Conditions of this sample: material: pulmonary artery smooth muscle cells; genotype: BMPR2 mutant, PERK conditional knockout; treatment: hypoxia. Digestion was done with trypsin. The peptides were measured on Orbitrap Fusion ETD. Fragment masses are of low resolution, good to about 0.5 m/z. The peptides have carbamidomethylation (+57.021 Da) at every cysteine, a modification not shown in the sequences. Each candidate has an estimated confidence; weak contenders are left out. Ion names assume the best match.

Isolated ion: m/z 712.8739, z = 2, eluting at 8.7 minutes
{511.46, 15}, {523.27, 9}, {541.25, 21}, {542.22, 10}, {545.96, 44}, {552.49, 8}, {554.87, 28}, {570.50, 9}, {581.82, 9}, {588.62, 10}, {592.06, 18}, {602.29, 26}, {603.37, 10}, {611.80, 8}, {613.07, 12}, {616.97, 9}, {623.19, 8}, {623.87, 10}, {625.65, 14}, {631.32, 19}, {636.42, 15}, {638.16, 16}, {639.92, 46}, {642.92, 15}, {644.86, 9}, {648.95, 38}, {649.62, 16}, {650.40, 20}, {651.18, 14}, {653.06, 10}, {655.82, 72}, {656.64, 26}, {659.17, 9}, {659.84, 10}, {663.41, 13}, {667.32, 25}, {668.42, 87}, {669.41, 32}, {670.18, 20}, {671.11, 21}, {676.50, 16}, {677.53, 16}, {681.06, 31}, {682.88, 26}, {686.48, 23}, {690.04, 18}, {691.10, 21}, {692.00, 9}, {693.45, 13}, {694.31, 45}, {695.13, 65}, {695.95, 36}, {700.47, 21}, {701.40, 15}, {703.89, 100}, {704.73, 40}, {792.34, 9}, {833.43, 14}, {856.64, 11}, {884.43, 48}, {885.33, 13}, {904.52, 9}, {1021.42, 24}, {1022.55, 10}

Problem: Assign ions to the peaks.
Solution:
541.25  y(5)+
542.22  y(5)+ M+1
639.92  b(11)++
703.89  prec-H2O++
833.43  y(7)+
884.43  b(7)+
885.33  b(7)+ M+1
904.52  y(8)+
1021.42  b(8)+
1022.55  b(8)+ M+1

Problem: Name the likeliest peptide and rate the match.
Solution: LRNHAYEHSLGK
Estimated confidence: 0.99

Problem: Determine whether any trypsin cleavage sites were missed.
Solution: 1, namely after R2.

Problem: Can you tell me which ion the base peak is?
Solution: The ion prec-H2O++ accounts for m/z 703.89: the whole peptide after loss of water.